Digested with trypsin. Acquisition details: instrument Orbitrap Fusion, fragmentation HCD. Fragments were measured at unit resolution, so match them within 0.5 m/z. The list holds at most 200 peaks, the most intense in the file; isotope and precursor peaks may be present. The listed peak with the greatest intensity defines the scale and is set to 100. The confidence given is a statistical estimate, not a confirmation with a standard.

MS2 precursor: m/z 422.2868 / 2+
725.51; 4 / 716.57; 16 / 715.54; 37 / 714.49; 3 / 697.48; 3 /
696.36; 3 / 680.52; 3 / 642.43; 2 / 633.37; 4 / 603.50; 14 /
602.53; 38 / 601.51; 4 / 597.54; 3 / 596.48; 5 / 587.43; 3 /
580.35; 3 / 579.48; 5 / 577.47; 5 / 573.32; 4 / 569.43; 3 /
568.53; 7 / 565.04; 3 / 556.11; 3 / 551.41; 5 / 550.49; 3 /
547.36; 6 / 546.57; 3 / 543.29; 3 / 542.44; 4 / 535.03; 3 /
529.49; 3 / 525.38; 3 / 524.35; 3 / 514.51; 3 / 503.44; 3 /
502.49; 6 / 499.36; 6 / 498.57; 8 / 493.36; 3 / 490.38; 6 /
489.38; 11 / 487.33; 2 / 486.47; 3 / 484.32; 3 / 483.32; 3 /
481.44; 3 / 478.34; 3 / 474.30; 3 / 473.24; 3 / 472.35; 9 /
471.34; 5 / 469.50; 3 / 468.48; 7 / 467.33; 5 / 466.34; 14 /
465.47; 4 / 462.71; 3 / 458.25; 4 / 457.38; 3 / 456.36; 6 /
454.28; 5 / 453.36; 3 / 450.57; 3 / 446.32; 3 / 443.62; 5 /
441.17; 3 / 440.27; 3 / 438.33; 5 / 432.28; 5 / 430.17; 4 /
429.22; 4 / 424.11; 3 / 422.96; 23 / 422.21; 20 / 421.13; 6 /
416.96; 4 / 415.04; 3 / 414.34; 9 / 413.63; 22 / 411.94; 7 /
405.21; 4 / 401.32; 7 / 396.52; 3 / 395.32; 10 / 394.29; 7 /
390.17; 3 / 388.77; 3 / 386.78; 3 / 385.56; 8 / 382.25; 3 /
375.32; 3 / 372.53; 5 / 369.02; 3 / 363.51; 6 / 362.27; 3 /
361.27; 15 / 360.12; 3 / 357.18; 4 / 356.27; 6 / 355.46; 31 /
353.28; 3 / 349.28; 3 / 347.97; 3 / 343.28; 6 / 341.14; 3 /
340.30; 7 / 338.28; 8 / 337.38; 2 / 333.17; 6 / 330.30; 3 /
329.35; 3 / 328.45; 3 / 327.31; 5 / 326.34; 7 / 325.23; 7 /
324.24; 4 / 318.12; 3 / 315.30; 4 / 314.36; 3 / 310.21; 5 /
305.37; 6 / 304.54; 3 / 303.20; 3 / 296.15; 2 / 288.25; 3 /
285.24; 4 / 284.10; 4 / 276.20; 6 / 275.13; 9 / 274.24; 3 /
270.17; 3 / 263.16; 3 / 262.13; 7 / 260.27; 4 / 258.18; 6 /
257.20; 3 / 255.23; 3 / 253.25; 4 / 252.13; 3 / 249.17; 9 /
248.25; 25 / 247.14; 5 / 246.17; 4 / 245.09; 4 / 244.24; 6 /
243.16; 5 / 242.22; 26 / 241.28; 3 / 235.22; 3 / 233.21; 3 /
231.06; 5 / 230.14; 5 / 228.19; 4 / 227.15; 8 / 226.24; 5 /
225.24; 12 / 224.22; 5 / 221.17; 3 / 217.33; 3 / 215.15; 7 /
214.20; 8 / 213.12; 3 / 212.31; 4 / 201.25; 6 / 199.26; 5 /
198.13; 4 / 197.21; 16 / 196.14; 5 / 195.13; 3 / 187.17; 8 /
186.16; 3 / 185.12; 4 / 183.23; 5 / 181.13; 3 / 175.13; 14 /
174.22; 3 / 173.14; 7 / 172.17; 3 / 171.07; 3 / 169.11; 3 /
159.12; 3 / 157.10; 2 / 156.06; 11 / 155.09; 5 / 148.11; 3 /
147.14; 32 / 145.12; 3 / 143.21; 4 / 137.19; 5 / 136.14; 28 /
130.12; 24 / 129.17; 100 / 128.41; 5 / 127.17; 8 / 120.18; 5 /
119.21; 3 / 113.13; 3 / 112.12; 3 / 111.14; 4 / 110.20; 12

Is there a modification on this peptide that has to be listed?
No modifications to list.

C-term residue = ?
Lysine, written K.

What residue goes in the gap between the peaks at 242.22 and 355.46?
Peak-to-peak difference 113.24; matches leucine or isoleucine (L/I), residue mass 113.08.

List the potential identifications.
KLLQITK
Estimated probability: 0.99
Other contenders: none in contention

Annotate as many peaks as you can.
129.17,y1-H2O
602.53,y5
715.54,y6
147.14,y1
355.46,b3
242.22,b2
248.25,y2
413.63,p-H2O^2
716.57,y6 iso1
361.27,y3
603.50,y5 iso1
466.34,b4-NH3
225.24,b2-NH3
489.38,y4
472.35,y4-NH3
214.20,a2
356.27,b3 iso1
596.48,b5
467.33,b4-NH3 iso1
362.27,y3 iso1
473.24,y4-NH3 iso1

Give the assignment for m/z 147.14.
m/z 147.14 is labelled y1, which refers to the last residue (K), charge 1+.